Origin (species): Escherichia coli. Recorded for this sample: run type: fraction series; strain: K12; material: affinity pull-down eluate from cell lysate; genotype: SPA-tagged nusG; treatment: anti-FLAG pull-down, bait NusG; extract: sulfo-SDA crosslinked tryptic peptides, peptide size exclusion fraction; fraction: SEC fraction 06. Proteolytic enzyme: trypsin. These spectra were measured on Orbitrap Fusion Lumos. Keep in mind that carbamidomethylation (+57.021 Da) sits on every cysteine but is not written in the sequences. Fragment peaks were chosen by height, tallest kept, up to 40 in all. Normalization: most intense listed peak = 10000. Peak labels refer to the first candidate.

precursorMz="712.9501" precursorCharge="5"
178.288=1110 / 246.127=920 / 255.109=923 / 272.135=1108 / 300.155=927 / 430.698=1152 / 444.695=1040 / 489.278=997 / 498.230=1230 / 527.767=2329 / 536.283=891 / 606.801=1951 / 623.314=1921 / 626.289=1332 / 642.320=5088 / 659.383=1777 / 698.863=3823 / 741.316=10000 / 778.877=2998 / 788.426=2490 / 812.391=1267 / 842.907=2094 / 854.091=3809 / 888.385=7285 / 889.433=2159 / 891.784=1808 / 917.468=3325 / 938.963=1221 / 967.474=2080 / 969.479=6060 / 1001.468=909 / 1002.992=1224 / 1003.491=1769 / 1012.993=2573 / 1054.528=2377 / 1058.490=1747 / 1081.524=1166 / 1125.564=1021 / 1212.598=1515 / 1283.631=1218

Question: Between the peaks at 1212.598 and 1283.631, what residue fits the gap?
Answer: Here the gap is 71.033, a match for alanine (A) with its residue mass of 71.037.

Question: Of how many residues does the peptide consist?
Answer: Length: 33 residues.

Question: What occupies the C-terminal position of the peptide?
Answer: R, that is, arginine.

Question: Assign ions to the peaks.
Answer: y4 489.278 | y6 +GL 659.383 | y7 +E 788.426 | y8 +E 917.468 | y9 +H 1054.528 | y9^2 527.767 | y10 +A 1125.564 | y11 +S 1212.598 | y11^2 606.801 | y12 +A 1283.631 | y12^2 642.320 | y13^2 +L 698.863 | y14^2 +C 778.877 | y16^2 +GA 842.907 | y19^2 +PGV 969.479 | y20^2 +S 1012.993 | y21^2 +H 1081.524 | y25^3 854.091 | y26^3 +L 891.784 | b2 +DR 272.135 | b4 +PE 498.230 | b5 +Q 626.289 | b6 +D 741.316 | b7 +F 888.385 | b7^2 444.695 | b8 +L 1001.468 | b9 +G 1058.490 | b14^2 812.391 | b16^2 +PG 889.433 | b17^2 +V 938.963 | b18^2 +G 967.474 | b19^2 +A 1002.992 | b2-17 255.109 | int. GIE 300.155 | b19^2 M+1 1003.491

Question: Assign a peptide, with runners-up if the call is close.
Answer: DRPEQDFLGIEVHSPGVGACLASAHEEGLSNLR
Est. probability: 99%